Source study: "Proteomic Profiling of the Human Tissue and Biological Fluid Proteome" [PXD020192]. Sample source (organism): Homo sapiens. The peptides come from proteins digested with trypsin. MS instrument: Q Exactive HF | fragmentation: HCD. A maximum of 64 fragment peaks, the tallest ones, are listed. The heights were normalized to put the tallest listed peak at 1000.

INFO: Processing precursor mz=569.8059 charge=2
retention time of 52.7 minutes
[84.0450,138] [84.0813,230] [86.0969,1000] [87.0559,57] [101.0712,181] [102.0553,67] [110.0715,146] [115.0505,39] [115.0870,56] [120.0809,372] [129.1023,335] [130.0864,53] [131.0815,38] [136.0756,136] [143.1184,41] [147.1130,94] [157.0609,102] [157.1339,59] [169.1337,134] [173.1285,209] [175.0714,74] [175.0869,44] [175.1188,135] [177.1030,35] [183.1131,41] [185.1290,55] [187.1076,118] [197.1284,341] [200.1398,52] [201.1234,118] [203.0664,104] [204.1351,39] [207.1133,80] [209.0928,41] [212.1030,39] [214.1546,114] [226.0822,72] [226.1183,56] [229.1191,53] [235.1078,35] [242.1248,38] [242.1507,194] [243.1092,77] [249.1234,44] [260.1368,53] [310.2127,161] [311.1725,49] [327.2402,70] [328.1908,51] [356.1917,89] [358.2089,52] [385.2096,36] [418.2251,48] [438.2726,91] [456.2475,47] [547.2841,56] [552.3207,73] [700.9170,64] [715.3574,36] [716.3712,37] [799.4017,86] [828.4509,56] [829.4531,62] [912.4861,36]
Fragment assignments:
ion	m/z
y1 +R	175.12
y5	715.36
y6 +L	828.45
b2 +NP	212.10
b3 +V	311.17
b5 +LQ	552.32
a1	87.06
int PVL	310.21
int PVLQ	438.27
imm Q-NH3	84.05
imm L/I	86.10
imm Q	101.07
imm H	110.07
imm F	120.08
Assignment: NPVLQQHFR
How sure: 25%
Measured neutral mass: 1137.597 Da